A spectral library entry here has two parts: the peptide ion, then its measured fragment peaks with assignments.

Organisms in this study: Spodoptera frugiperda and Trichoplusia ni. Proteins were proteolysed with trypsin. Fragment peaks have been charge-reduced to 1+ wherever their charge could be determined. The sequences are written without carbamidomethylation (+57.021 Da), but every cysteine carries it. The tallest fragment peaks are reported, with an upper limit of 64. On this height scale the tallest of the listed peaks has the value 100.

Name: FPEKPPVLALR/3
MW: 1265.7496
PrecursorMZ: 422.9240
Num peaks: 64
110.072 26
120.081 100 Imm-F
127.087 8
129.102 47
130.086 23
136.076 16
142.086 7
143.118 13
147.113 41
156.077 12
159.092 5
166.086 5
169.097 6
169.133 10
171.113 7
175.119 29 y1
187.108 96
187.144 47
199.108 9
200.139 8
215.103 10
215.138 9
217.135 13 a2
227.103 7
233.165 12
240.134 8
242.150 5
245.129 5 b2
256.144 8
259.092 12
260.197 19
266.159 9
271.175 8 y2-NH3
284.138 19
284.171 14
288.203 8 y2
294.181 7 int PPV
354.166 6
359.240 10 y3
372.175 14
373.281 6
383.205 13
387.270 8
394.144 5
454.244 11
472.325 21 y4
498.344 8
502.323 6
516.326 7
521.309 7
522.295 8
525.282 6
544.324 5
613.356 9
619.357 8
620.376 15
628.413 9
629.415 35
631.365 28
653.331 14
668.445 15 y6
765.498 47 y7
845.458 18
1119.686 6 y10
Estimated probability: 0.99

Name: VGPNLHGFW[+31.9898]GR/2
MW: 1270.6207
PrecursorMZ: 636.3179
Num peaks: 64
110.072 39 Imm-H
116.071 13
120.081 22 Imm-F
127.087 7
129.102 32 a2
130.086 15
136.076 27
143.081 8
147.113 24
155.082 9
158.092 7 y1-NH3
164.071 67
175.119 32 y1
184.108 8
187.090 16
187.108 10
187.144 92
200.139 13
201.123 16
212.103 35
215.139 23
218.150 8
219.077 7
228.134 12
229.116 11
232.140 49 y2
233.126 11
235.093 11
244.093 9
263.087 9
269.125 16 int GPN
277.115 9
306.109 27
323.171 10
325.187 10 int PNL
330.166 14
354.211 16
382.210 8 int GPNL
386.240 21
417.248 12
426.246 7
427.252 12
436.255 10
450.210 8 y3
511.252 10
519.268 8 int PNLHG
560.224 8 int HGFW[+31.9898]
597.278 9 y4
626.280 7
649.333 9
654.299 76 y5
704.339 12
722.336 18
791.358 100 y6
828.335 11
851.410 10
904.443 22 y7
1018.487 24 y8
1056.446 10
1115.539 20 y9
1155.541 12 y10-NH3
1172.561 31 y10
1253.594 9
1271.614 15
Estimated probability: 0.90

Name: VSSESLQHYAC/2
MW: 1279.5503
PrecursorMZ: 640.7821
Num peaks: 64
110.072 42 Imm-H
129.066 7
129.102 10
133.043 9 Imm-C(cam)
136.076 17 Imm-Y
147.113 12
159.113 29 a2
162.022 8
169.097 8 b2-H2O
169.134 26
171.077 12
175.119 21
179.049 44 y1
187.108 19 b2
188.103 33
189.087 7
196.145 13
197.129 15
198.087 7
199.071 7
214.155 20
216.098 63
217.082 11
217.137 55
224.139 10
234.145 8
242.150 9
245.132 39
246.091 15
250.085 10 y2
256.130 10 b3-H2O
265.119 20
283.128 15
293.113 7
301.129 14
311.115 6
331.198 44
334.139 12
347.138 8
356.164 11
359.175 17
379.162 36
380.145 21
397.170 7
507.268 11
510.199 5
550.207 19 y4
629.304 7
682.315 7
737.345 6
770.348 7
838.393 6
845.376 6
866.417 7
878.381 10 y7
909.431 6
932.411 8
991.447 6
993.496 6
1094.455 6 y9
1149.601 14
1181.488 7 y10
1260.631 27
1278.645 100
Estimated probability: 0.99

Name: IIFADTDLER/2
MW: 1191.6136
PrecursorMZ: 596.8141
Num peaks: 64
110.072 8
112.087 3 Imm-R-NH3
115.087 3
116.071 2
120.081 91 Imm-F
129.103 8
130.086 4
136.076 13
147.113 7
158.093 6 y1-NH3
159.092 2
173.129 2
174.055 3
175.119 36 y1
183.149 3
185.165 2
191.118 13 int FA-CO
197.129 2
199.181 100 a2
201.124 3
211.144 2
215.139 4 int LE-CO
217.082 2 int DT
219.113 7 int FA
227.176 33 b2
229.100 2
233.165 25 int IF-CO
235.108 2
243.134 4 int LE
244.165 3
247.108 3
261.160 6 int IF
263.138 4
287.134 3 y2-NH3
303.145 3
304.161 5 y2
332.108 2 int DTD
334.140 4 int FAD
338.210 2
357.250 8
374.245 2 b3
400.220 2 y3-NH3
417.246 29 y3
449.215 3
532.271 5 y4
550.213 3
622.299 5
633.321 39 y5
730.334 2 y6-H2O
731.324 2 y6-NH3
748.346 29 y6
819.384 35 y7
908.419 2
922.429 2
948.442 2 y8-H2O
949.430 3 y8-NH3
966.453 98 y8
1079.535 7 y9
1081.508 14
1220.581 2
1400.671 16
1511.700 6
1529.713 23
1642.798 5
Estimated probability: 0.99